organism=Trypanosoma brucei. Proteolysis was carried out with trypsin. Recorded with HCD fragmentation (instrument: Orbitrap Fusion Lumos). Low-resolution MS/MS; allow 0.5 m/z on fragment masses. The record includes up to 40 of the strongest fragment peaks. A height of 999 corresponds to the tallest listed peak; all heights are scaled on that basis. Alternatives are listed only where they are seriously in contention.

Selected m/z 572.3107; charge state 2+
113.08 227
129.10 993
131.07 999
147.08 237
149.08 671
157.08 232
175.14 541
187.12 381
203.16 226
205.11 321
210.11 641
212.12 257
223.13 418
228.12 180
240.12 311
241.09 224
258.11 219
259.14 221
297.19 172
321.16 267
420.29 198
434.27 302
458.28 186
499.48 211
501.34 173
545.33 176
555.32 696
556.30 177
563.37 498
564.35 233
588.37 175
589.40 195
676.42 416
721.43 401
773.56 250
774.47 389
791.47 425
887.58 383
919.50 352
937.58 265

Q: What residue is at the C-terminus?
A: R = arginine.

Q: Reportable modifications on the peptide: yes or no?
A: No, there is none to report.

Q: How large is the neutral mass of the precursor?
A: That works out to 1142.607 Da: (m/z − 1.00728) × 2.

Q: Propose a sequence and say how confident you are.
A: EQLGQSVQVR
Confidence: 99%
Alternative assignments: -

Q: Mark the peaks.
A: y_1-H2O 157.08, y_1 175.14, b_2-H2O 240.12, b_2 258.11, y_4 501.34, precursor-H2O++ 563.37, y_5 588.37, y_7 773.56

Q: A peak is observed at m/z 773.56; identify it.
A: The signal at m/z 773.56 corresponds to y_7, namely the last 7 residues (GQSVQVR), charge 1+.

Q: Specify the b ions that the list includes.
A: b2.

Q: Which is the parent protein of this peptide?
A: Protoheme IX farnesyltransferase, mitochondrial (Tb05.30H13.320, Q57VD2), residues 68 to 77.

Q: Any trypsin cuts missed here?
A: Zero.